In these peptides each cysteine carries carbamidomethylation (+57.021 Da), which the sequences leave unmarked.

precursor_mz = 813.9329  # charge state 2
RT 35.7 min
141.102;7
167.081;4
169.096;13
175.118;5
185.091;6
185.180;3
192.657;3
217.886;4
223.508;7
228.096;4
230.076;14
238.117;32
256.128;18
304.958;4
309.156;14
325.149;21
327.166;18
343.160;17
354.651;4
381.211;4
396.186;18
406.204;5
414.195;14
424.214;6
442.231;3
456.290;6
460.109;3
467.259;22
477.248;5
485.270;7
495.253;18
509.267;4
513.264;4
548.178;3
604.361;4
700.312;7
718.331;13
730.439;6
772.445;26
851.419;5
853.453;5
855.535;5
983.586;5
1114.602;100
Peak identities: y6 (604.361), y8 +PA (772.445), y12 (1114.602), b2 +AP (169.096), b3 +S (256.128), b4 +A (327.166), b5 +S (414.195), b6 +V (513.264), b3-18 (238.117), b4-18 (309.156), b5-18 (396.186), b6-18 (495.253), a2 (141.102), a6 (485.270), int PS-18 (167.081), int PS (185.091), int PSAS (343.160)
Best candidate: APSASVPSSAPAGTTVVK (fairly confident)
Mods: none
Theoretical neutral mass: 1625.8625 Da
Error: -6.9 ppm
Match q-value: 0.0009
From protein: Nuclear factor related to kappa-B-binding protein (Nfrkb, Q6PIJ4)
Species: Mus musculus
Order taken from the database: A1-P2, P7-A10, P11-A12, G13-K18

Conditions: The sample analysed here came from Mus musculus. Sample details: material: male germ cells; fraction: fraction 3. Digestion of the proteins employed trypsin. Note that the data were acquired on Q Exactive HF with HCD fragmentation.